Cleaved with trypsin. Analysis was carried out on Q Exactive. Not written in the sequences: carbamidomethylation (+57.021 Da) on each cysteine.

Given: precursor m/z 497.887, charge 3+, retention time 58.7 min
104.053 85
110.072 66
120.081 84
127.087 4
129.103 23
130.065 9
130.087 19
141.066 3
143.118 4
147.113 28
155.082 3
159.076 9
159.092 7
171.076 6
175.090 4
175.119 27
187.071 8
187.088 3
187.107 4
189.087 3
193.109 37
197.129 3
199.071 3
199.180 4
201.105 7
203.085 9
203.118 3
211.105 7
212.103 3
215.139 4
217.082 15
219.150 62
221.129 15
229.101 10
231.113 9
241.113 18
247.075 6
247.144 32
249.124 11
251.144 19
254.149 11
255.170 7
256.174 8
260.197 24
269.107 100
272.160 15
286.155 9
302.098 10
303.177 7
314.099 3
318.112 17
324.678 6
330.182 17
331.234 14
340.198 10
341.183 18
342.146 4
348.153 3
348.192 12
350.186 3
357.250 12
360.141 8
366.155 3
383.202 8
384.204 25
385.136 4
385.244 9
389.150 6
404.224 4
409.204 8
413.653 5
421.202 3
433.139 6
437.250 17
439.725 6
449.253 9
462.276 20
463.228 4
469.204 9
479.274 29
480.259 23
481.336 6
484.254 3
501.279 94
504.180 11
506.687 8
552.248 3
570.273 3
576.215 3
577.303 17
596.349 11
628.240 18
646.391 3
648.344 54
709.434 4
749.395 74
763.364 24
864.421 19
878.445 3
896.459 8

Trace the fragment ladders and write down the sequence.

The uncharged mass of the precursor at m/z 497.887 (3+) is 1490.639 Da.

y series, read from the C-terminus, starting from water plus a proton (19.018):
y1 147.113: +128.095 = K
y2 260.197: +113.084 = L/I
y3 331.234: +71.037 = A
y4 462.276: +131.042 = M
y5 577.303: +115.027 = D
y6 648.344: +71.041 = A
y7 763.364: +115.020 = D
y8 864.421: +101.057 = T
Beyond the last y ion, up to the whole peptide (MH+): 627.23 = a gap that this step does not resolve

b ions: N-terminus first, starting mass one proton (1.007):
b2 269.107: +268.100 = possibly H + M
b3 366.155: +97.048 = P
b5 628.240: +262.085 = possibly D + F, or M + M

These singly charged ions give only part of the sequence: <268.100>P<262.085>TDADMALK. Mass does not tell L from I, so L stands for either.

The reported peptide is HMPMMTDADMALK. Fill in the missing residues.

- HM: calculated 268.099, observed 268.100
- MM: calculated 262.081, observed 262.085
The peptide's calculated mass is 1490.639 Da.

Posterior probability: 99%
Assigned peaks: 104.05 -> imm. M; 110.07 -> imm. H; 129.10 -> y1-H2O; 130.09 -> y1-NH3; 147.11 -> y1; 241.11 -> a2; 260.20 -> y2; 269.11 -> b2; 302.10 -> internal-DAD; 318.11 -> internal-ADM; 324.68 -> y6++; 331.23 -> y3; 348.15 -> b3-H2O; 360.14 -> internal-MPM; 366.16 -> b3; 389.15 -> internal-ADMA; 413.65 -> b7-H2O++; 433.14 -> internal-DADM; 462.28 -> y4; 506.69 -> b9-H2O++; 576.22 -> internal-PMMTD; 577.30 -> y5; 628.24 -> b5; 648.34 -> y6; 763.36 -> y7; 864.42 -> y8